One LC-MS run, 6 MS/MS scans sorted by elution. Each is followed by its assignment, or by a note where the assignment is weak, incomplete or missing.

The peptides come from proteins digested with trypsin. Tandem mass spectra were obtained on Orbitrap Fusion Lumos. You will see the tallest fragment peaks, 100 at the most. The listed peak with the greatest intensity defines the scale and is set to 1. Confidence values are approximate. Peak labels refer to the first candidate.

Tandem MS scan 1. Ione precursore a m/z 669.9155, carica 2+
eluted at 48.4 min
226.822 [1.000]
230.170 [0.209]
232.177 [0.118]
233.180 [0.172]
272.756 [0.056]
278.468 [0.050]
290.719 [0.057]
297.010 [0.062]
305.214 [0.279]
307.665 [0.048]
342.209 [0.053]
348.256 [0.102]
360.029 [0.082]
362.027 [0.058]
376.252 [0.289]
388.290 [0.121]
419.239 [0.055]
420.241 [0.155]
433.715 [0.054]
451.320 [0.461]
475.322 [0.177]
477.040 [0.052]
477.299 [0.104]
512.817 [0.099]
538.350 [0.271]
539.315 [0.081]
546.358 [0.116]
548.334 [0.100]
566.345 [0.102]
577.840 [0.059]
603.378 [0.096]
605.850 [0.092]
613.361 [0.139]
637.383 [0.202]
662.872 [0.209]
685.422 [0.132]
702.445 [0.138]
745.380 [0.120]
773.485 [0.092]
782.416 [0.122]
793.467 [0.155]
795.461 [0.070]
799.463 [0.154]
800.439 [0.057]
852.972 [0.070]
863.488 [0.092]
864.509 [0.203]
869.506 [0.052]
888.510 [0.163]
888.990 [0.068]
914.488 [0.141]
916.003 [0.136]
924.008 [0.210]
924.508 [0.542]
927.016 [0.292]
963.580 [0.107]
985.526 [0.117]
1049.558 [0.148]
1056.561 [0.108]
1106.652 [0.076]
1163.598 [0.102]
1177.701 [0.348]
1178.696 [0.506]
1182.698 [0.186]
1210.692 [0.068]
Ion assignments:
  305.214 tag ion
  348.256 a1
  376.252 b1
  451.320 y1
  475.322 b2
  546.358 b3
  548.334 y2-H2O
  566.345 y2
  603.378 b4
  637.383 y3
  702.445 b5
  773.485 b6
  793.467 y5
  864.509 y6
  888.510 b7
  963.580 y7
Matches: {"[+304.2071]-AVAGVAN[+0.9840]K[+304.2071]": 0.99}
Bond coverage: 7 of 7 | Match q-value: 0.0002 | Order not fixed by the main ion series: none

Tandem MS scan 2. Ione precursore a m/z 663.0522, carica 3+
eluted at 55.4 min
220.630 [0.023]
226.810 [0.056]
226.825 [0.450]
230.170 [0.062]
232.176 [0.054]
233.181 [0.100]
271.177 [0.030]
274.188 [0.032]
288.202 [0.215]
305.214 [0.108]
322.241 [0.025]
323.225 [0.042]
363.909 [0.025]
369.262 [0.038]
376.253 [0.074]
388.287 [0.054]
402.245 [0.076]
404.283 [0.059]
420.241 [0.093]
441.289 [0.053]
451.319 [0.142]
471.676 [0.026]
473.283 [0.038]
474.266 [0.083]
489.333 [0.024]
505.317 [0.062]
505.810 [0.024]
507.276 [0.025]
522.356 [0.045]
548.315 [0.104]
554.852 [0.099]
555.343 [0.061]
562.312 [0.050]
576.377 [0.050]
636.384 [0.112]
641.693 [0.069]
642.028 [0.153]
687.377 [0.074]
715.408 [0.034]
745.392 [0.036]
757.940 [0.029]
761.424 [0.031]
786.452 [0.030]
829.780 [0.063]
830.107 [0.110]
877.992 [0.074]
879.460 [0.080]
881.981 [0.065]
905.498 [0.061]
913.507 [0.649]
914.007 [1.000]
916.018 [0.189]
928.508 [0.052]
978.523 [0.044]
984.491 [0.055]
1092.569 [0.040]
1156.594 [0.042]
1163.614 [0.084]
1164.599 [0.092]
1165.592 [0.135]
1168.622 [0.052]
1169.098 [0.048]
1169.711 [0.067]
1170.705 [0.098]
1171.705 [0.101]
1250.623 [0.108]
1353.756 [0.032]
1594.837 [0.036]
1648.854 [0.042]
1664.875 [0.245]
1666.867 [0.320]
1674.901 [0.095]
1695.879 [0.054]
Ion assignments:
  271.177 y2-NH3
  288.202 y2
  305.214 tag ion
  369.262 b1(2+)
  441.289 b3(2+)
  474.266 y4
  505.317 b4(2+)
  554.852 b5(2+)
  636.384 b6(2+)
  879.460 y7
  978.523 y8
Matches: {"[+304.2071]-K[+304.2071]GSQVYIEGQ[+0.9840]LR": 0.60}

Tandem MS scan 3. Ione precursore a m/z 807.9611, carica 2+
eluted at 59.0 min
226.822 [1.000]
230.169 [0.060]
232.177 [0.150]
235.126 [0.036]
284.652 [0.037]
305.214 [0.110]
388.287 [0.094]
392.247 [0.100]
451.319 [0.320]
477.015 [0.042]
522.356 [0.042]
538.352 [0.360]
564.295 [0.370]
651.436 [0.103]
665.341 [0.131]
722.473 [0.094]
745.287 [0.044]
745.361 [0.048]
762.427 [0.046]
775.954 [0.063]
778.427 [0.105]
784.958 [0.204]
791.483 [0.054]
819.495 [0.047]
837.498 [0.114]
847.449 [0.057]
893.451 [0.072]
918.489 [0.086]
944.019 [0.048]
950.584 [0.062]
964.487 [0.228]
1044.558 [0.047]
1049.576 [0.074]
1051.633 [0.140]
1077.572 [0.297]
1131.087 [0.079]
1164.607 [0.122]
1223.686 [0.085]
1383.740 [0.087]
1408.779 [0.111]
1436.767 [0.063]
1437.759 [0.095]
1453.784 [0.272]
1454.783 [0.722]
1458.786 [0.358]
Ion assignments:
  305.214 tag ion
  392.247 b1
  451.319 y1
  538.352 y2
  564.295 b3
  651.436 y3
  665.341 b4
  722.473 y4
  778.427 b5
  819.495 y5-H2O
  837.498 y5
  893.451 b6
  950.584 y6
  964.487 b7
  1049.576 a8
  1051.633 y7
  1077.572 b8
  1164.607 b9
  1223.686 y9
Matches: {"[+304.2071]-SGDTLS[+27.9949]AISK[+304.2071]": 0.90}
Bond coverage: 8 of 9 | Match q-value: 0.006 | Order not fixed by the main ion series: G2-D3

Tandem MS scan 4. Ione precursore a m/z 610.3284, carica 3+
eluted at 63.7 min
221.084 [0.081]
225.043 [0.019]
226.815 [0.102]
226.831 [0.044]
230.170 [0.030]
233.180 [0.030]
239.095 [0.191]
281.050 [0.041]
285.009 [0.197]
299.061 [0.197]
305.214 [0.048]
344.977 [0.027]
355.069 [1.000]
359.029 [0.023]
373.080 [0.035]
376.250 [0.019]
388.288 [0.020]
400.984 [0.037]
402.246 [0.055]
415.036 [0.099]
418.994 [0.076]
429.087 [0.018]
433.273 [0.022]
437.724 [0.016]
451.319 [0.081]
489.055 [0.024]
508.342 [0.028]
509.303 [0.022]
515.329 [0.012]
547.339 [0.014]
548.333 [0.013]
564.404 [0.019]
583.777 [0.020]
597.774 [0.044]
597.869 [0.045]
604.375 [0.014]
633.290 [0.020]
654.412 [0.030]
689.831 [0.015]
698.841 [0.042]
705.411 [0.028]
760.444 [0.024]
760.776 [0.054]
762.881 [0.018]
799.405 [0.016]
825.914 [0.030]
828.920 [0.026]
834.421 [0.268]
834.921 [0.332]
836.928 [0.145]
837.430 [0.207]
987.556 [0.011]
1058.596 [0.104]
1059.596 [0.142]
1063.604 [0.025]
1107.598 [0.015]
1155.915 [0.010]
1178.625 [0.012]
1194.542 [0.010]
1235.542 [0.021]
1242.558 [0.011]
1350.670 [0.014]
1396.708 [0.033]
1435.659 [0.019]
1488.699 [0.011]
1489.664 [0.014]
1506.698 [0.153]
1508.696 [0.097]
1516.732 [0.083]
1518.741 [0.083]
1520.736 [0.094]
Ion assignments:
  305.214 tag ion
  433.273 b1
  451.319 y1
  564.404 y2
  1107.598 y7
  1178.625 y8
  1194.542 b8
  1396.708 y10
Matches: {"[+304.2071]-QSMASAYEAIK[+304.2071] with a sodium ion in place of a proton (+21.982 Da) (unlocalised)": 0.40}

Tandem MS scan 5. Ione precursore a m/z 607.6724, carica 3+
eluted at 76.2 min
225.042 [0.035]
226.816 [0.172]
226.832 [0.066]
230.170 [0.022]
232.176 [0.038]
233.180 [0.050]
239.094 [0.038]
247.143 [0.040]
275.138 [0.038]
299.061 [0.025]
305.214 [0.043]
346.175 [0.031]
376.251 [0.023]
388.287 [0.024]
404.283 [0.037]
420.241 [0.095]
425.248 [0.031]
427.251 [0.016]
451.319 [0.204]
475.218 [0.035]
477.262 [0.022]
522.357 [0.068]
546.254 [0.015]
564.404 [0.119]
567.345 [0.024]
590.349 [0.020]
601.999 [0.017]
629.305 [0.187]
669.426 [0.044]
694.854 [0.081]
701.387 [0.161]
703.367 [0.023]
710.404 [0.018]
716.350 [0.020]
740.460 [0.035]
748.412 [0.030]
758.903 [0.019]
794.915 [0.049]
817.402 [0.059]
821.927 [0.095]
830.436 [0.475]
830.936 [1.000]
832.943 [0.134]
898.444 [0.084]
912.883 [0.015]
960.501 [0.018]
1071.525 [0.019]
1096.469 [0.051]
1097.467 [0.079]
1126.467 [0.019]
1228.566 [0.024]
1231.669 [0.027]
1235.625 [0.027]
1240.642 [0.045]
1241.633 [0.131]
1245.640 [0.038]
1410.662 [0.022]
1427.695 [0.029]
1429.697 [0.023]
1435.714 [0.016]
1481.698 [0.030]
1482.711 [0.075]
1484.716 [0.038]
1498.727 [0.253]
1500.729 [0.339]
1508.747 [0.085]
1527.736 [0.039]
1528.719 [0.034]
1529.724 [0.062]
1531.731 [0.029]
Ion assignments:
  305.214 tag ion
  420.241 b1
  451.319 y1
  477.262 b2
  564.404 y2
  590.349 b3
  601.999 precursor-NH3(3+)
  701.387 y10(2+)
  748.412 b5
  960.501 y5
  1231.669 y8
Matches: {"[+304.2071]-DGISALQMDIK[+304.2071], carrying a sodium ion in place of a proton (+21.982 Da) at an undetermined site": 0.40}

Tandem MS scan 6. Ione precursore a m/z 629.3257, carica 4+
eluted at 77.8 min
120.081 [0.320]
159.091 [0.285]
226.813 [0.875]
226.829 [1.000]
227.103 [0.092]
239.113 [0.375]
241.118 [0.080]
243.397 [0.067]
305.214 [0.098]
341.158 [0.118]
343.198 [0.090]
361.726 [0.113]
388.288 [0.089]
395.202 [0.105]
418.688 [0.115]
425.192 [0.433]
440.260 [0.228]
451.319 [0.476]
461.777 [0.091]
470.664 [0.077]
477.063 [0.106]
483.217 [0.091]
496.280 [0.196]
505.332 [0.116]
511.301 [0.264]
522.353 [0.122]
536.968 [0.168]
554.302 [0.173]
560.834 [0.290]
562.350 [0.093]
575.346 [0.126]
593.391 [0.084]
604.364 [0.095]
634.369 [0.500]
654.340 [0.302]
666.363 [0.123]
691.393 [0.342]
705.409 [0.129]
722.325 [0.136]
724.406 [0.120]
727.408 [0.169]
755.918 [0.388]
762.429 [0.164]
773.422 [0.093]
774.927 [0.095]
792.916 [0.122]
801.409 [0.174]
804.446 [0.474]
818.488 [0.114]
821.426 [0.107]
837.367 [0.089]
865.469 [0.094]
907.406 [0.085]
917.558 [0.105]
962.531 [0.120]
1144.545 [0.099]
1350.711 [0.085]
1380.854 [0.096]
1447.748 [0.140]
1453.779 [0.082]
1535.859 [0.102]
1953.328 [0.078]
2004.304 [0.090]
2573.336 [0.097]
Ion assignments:
  120.081 F immonium
  159.091 W immonium
  239.113 b2
  305.214 tag ion
  341.158 PGW internal
  361.726 y3(2+)
  418.688 b7(2+)
  425.192 b3
  451.319 y1
  483.217 PEANA internal
  511.301 y6(2+)
  560.834 y7(2+)
  634.369 y8(2+)
  722.325 b6
  727.408 y9(2+)
  755.918 y10(2+)
  804.446 y11(2+)
  907.406 b8
Matches: {"THWPEANAPGWFVALDRDK[+304.2071]": 0.99}
Bond coverage: 12 of 18 | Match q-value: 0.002 | Order not fixed by the main ion series: T1-H2, P4-A6, A14-D16, R17-D18